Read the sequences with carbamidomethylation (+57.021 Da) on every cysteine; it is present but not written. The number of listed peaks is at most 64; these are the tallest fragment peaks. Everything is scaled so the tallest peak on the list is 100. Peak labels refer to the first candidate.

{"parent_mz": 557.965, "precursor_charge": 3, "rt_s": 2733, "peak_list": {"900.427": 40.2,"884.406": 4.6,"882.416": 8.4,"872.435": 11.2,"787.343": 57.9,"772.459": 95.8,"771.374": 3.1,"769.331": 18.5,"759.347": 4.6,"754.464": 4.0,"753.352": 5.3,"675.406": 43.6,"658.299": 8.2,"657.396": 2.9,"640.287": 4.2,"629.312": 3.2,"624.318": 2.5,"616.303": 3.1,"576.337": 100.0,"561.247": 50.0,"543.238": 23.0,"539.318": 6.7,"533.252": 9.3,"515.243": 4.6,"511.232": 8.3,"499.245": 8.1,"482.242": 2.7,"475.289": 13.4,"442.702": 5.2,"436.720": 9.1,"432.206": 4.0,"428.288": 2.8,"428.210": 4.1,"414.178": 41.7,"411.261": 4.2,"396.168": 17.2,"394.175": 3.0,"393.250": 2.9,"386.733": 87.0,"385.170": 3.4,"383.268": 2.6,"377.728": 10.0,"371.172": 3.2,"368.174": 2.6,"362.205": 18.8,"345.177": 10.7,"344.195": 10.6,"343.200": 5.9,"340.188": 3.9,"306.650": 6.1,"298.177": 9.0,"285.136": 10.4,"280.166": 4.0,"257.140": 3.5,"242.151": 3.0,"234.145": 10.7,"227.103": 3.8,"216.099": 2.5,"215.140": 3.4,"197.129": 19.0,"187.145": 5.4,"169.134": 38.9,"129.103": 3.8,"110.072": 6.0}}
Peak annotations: {"234.145": "y2 +SK", "362.205": "y3 +Q", "475.289": "y4 +I", "576.337": "y5 +T", "675.406": "y6 +V", "772.459": "y7 +P", "386.733": "y7 2+", "414.178": "b3 +EFH", "561.247": "b4 +F", "658.299": "b5 +P", "787.343": "b6 +E", "394.175": "b6 2+", "900.427": "b7 +L", "499.245": "b8 2+ +P", "129.103": "y1-H2O", "344.195": "y3-H2O", "345.177": "y3-NH3", "657.396": "y6-H2O", "377.728": "y7-H2O 2+", "396.168": "b3-H2O", "543.238": "b4-H2O", "640.287": "b5-H2O", "769.331": "b6-H2O", "385.170": "b6-H2O 2+", "882.416": "b7-H2O", "533.252": "a4", "759.347": "a6", "872.435": "a7", "169.134": "internal-PV-CO", "187.145": "internal-TI-CO", "197.129": "internal-PV", "215.140": "internal-TI", "216.099": "internal-QS", "227.103": "internal-PE", "242.151": "internal-IQ", "257.140": "internal-FH-CO", "280.166": "internal-PVT-H2O", "285.136": "internal-FH", "298.177": "internal-PVT", "340.188": "internal-PEL", "343.200": "internal-TIQ", "411.261": "internal-LPVT", "432.206": "internal-FHF", "511.232": "internal-HFPE", "539.318": "internal-PVTIQ", "110.072": "Imm-H"}
Potential peptides:
1. EFHFPELPVTIQSK (99%)
Modified residues: none
Molecular formula: C79H118N18O22
Intensity explained: 92%
Backbone bonds with an ion: 10 of 13
Organism: Homo sapiens
Observed mass: 1670.873 Da

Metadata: organism=Homo sapiens. The proteins were cleaved with trypsin. MS2 fragmentation method: HCD.